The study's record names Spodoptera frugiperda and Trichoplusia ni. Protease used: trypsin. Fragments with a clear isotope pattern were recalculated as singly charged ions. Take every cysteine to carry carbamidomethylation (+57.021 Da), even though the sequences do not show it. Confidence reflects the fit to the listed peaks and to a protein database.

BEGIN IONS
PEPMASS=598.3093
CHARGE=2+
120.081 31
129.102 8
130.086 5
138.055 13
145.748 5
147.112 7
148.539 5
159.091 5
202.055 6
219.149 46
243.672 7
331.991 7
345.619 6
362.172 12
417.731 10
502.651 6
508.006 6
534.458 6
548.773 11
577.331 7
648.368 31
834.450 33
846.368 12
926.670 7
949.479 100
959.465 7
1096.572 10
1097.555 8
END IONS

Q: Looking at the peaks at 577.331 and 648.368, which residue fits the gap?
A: The spacing of 71.037 matches alanine (A), whose residue mass is 71.037.

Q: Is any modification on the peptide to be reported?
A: No modification to report.

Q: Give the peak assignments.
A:
- immonium F, 120.081
- y1-H2O, 129.102
- y1-NH3, 130.086
- y1, 147.112
- immonium W, 159.091
- a2, 219.149
- b3, 362.172
- y7^2+, 417.731
- y9^2+, 548.773
- y5, 577.331
- y6, 648.368
- y7, 834.450
- y8, 949.479

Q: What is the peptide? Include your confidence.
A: VFDWANTSKK (99%)